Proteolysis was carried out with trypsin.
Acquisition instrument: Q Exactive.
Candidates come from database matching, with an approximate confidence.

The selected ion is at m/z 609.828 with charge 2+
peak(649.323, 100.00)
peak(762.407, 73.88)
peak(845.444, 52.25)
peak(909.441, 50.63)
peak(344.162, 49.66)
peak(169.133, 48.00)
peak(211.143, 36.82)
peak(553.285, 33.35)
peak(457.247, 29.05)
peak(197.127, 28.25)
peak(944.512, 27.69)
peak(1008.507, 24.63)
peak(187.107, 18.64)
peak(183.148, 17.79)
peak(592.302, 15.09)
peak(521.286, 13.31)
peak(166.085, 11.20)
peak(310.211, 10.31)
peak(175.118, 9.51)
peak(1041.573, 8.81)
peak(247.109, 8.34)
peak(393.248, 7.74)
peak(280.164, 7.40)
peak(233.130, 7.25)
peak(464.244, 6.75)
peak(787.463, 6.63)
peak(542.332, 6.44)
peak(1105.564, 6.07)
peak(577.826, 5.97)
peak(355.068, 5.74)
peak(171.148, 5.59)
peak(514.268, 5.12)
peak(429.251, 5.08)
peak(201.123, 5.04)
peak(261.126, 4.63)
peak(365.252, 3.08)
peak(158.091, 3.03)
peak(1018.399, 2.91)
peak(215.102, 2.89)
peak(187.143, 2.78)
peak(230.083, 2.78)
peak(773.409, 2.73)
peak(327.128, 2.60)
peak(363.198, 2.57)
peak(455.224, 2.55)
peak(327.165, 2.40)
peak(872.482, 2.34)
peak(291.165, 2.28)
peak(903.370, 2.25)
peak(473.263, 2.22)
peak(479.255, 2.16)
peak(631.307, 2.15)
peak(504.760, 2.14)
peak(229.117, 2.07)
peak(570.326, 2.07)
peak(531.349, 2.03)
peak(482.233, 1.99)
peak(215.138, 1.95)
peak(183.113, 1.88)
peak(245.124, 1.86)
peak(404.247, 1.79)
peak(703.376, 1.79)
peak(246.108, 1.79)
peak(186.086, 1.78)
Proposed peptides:
  VPLM[+15.9949]IGGATTSR - 0.99
Modified residues: oxidation on M4 | Formula: C51H91N15O17S | Theoretical neutral mass: 1217.6438 Da | Share of listed intensity explained: 65% | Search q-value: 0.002 | Residues whose order the peaks leave open: V1-P2, G7-A8, T10-S11
Identified fragments:
y1-17	158.091
a2	169.133
y1	175.118
internal PL-28	183.148
internal GGA	186.086
b2	197.127
internal PL	211.143
internal LM[+15.9949]-28	233.130
y2-17	245.124
internal LM[+15.9949]	261.126
b3	310.211
y3	363.198
b4-64	393.248
a4	429.251
y9^2+	455.224
b4	457.247
y4	464.244
a5	542.332
b5	570.326
parent-64^2+	577.826
y6	592.302
y7-18	631.307
y7	649.323
y8	762.407
y9-64	845.444
y9	909.441